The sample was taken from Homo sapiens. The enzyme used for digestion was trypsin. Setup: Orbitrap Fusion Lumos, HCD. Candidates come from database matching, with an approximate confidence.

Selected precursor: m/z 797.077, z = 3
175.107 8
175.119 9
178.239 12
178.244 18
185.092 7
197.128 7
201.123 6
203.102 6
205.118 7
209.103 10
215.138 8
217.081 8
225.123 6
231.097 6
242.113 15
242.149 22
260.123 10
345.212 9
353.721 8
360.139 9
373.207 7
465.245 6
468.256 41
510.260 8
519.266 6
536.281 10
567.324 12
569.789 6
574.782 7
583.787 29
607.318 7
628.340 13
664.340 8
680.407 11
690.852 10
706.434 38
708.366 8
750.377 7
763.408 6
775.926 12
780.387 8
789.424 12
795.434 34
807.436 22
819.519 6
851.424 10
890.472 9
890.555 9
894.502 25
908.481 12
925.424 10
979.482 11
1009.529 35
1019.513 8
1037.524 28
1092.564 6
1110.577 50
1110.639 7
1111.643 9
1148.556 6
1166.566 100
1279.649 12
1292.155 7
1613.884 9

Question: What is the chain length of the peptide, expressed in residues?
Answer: Residue count: 21.

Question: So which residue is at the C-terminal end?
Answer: That is leucine or isoleucine (L/I).

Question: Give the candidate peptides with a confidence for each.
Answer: LQVEHTVTEEITDVDLVHAQI
Certainty: confident, 99%
Competing matches: none found

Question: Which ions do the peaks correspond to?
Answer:
- int(IT-H2O), 197.128
- int(TV), 201.123
- int(TE-CO), 203.102
- int(HA), 209.103
- int(IT), 215.138
- int(TD), 217.081
- b2-NH3, 225.123
- int(TE), 231.097
- b2, 242.149
- int(TEE), 360.139
- int(DLVH), 465.245
- y4, 468.256
- b9-H2O++, 510.260
- b9++, 519.266
- y5, 567.324
- b10-H2O++, 574.782
- b10++, 583.787
- b5, 607.318
- y6, 680.407
- b12++, 690.852
- b6, 708.366
- b7-H2O, 789.424
- y7, 795.434
- b7, 807.436
- b8-H2O, 890.472
- y8, 894.502
- b8, 908.481
- y9, 1009.529
- b9-H2O, 1019.513
- b9, 1037.524
- y10-H2O, 1092.564
- y10, 1110.577
- b10-H2O, 1148.556
- b10, 1166.566
- b11, 1279.649

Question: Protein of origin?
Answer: Pyruvate carboxylase, mitochondrial (PC, P11498), residues 329 to 349.

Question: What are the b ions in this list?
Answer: b2, b5, b6, b7, b8, b9, b10, b11 and b12.

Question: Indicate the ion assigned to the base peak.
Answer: The ion at m/z 1166.566 is b10, corresponding to the first 10 residues (LQVEHTVTEE), charge 1+.